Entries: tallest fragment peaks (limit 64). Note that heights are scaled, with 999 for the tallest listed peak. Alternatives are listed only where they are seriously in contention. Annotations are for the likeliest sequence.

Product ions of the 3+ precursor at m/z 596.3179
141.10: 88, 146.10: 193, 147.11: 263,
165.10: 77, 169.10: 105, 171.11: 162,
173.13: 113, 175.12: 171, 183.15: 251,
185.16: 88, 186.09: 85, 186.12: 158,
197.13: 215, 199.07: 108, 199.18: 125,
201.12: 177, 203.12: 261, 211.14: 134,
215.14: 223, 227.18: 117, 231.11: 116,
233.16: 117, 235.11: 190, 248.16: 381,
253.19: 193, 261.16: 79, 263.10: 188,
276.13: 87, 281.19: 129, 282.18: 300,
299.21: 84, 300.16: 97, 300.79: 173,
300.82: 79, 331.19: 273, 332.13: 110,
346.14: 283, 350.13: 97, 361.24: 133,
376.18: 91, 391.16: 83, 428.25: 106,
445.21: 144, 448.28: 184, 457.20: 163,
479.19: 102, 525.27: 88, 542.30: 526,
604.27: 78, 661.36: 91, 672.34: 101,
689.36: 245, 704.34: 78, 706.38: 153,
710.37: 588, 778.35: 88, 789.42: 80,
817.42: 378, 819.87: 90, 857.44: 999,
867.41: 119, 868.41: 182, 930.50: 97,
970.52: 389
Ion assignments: 147.11 -> y1, 248.16 -> y2, 361.24 -> y3, 448.28 -> y4, 710.37 -> y6, 857.44 -> y7, 970.52 -> y8, 171.11 -> b1, 299.21 -> b2, 428.25 -> b3, 542.30 -> b4, 689.36 -> b5, 817.42 -> b6, 930.50 -> b7, 282.18 -> b2-17, 141.10 -> b2-18^2, 525.27 -> b4-17, 672.34 -> b5-17, 661.36 -> a5, 789.42 -> a6, 173.13 -> internal-SL-28, 197.13 -> internal-LT-18, 201.12 -> internal-SL, 215.14 -> internal-LT, 233.16 -> internal-IF-28, 235.11 -> internal-FS, 261.16 -> internal-IF, 263.10 -> internal-FD, 276.13 -> internal-FQ, 332.13 -> internal-DFS-18, 350.13 -> internal-DFS, 376.18 -> internal-IFD, 391.16 -> internal-ENF
Possible peptides:
1. (cam)-IKENFQIFDFSLTK | moderate, 70%
2. IK(cam)ENFQIFDFSLTK | very weak, 15%
The fragments leave the site open.
Source protein: Aldo-keto reductase family 1 member D1 (Akr1d1, P31210) | Protein positions: 280-293 | Protein's organism: Rattus norvegicus | Neutral mass: 1785.932 Da

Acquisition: Origin (species): Rattus norvegicus. The sample: strain: Sprague-Dawley; material: liver; treatment: disulfiram; dose: 100 mg/kg body weight; medium: standard diet; time: 12 weeks. Proteins were cut into peptides with trypsin. Mass spectrometer Q Exactive, fragmentation HCD.